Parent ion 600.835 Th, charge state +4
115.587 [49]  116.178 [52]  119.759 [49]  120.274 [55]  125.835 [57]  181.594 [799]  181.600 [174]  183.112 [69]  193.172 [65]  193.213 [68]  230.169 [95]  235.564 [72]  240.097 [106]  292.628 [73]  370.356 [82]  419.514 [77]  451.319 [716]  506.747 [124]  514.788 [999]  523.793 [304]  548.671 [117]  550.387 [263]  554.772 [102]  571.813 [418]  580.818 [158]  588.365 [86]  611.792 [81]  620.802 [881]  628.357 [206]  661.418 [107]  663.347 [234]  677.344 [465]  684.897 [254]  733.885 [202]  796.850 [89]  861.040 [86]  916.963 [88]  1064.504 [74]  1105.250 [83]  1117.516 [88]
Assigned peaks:
ion	m/z
y1 +K(+304.21)	451.32
y2 +V	550.39
b5 2+	506.75
b7 2+ +LD	620.80
b8 2+ +L	677.34
b9 2+ +L	733.89
y3-NH3	661.42
b6-NH3 2+	554.77
b7-H3PO4 2+	571.81
b7-H2O 2+	611.79
b8-H3PO4 2+	628.36
b9-H3PO4 2+	684.90
b12-H2O 2+	916.96
Putative IDs:
* (+304.21)-RQS(+79.97)QQLDLLQQQVK(+304.21), 90%
PTMs: a TMTpro tag on the N-terminus, phosphorylation on S3 and a TMTpro tag on K14
Molecular formula: C88[13C]14H177N26[15N]4O33P
Bond coverage: 6 of 13
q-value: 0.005
Source protein: Ankycorbin (Rai14, Q9EP71)
Position in protein: 912-925
Organism: Mus musculus
Residues whose order the peaks leave open: R1-Q5, L6-D7

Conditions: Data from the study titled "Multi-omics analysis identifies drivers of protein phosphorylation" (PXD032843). The origin of the sample is Mus musculus. Conditions of this sample: strain: Collaborative Cross strains (mixed in multiplex); material: heart; treatment: fasted 6 hours; extract: Fe-NTA phosphopeptide enrichment; multiplexed samples: male and female mice of 58 Collaborative Cross strains plus pooled reference. Cleavage enzyme: trypsin. MS2 fragmentation method: HCD.